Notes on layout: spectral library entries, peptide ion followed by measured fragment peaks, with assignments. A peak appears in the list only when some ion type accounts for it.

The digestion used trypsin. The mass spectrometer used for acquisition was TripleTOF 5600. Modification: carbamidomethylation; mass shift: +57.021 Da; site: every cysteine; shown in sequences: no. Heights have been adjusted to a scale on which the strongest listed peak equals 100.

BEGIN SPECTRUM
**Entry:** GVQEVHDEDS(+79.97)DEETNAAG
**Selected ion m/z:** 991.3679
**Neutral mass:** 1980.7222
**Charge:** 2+
M/Z          Relative     Annotation
======================================
285.1588     2            b(3)
287.1334     2            int(TNA)
332.1594     3            y(4)
433.2066     4            y(5)
562.2521     1            y(6)
650.3239     3            b(6)
765.3637     2            b(7)
825.7967     2            b(14) 2+
873.8223     4            b(15)-H2O 2+
894.3918     6            b(8)
909.3264     5            b(16)-H2O 2+
942.3881     4            precursor-H3PO4 2+
982.3662     2            precursor-H2O 2+
1009.4237    3            b(9)
1078.4561    2            b(10)-H3PO4
1193.4612    3            b(11)-H3PO4
1291.4495    3            b(11)
1322.5248    3            b(12)-H3PO4
1420.4951    5            b(12)
1451.5649    1            b(13)-H3PO4
1469.4592    1            y(13)
1549.5422    6            b(13)
1632.5612    3            b(14)-H2O
1650.5648    4            b(14)
1737.6794    8            b(16)-H3PO4
1764.6261    4            b(15)
1808.7083    6            b(17)-H3PO4
1818.6418    3            b(16)-NH3
1835.6644    21           b(16)
1888.6847    8            b(17)-H2O
1906.7054    9            b(17)
1981.7344    100          precursor
END SPECTRUM
Reliability: 99%